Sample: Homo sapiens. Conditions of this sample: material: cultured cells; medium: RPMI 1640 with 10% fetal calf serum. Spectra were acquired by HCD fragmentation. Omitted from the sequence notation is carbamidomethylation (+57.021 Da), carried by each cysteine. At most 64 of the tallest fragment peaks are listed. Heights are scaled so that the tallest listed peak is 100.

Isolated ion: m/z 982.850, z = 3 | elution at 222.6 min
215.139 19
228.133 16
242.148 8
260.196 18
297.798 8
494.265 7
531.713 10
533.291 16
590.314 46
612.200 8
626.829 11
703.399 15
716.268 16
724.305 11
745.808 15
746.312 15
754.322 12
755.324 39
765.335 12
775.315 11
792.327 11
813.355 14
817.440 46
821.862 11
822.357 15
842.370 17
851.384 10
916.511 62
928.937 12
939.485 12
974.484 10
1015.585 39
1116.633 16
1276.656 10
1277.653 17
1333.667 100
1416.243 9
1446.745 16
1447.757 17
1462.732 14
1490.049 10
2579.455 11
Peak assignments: 260.196 is y2 +LK | 533.291 is y5 +ASD | 590.314 is y6 +G | 703.399 is y7 +I | 817.440 is y8 +N | 916.511 is y9 +V | 1015.585 is y10 +V | 1116.633 is y11 +T | 1276.656 is y12 +C | 1333.667 is y13 +G | 1446.745 is y14 +I | 215.139 is b2 +TI | 939.485 is b9-17 | 228.133 is internal-NL | 242.148 is internal-AIG | 1277.653 is y12 13C | 1447.757 is y14 13C
Call: TISENLNLALNSASAIGCTVVNIGASDLK at M+1 (85%)
Theoretical neutral mass: 2944.5176 Da | Share of listed intensity explained: 60% | Source protein: Plastin-1 (PLS1, Q14651)